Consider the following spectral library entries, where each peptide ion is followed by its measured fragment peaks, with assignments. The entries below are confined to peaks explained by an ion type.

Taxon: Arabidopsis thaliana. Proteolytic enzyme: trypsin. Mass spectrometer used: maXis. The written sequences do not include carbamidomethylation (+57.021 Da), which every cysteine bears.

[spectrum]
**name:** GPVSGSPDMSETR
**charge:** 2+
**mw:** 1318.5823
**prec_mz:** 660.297
idx            m/z            abundance [%]  annotation
===========================================================
1              254.1500       10             b3+
2              276.1641       9              y2+
3              313.1851       8              a4+
4              341.1817       15             b4+
5              467.2287       12             b6-H2O+
6              623.2784       16             y5+
7              835.3609       46             y7+
8              922.3926       29             y8+
9              979.4130       28             y9+
10             1066.4512      100            y10+
P(correct): 0.99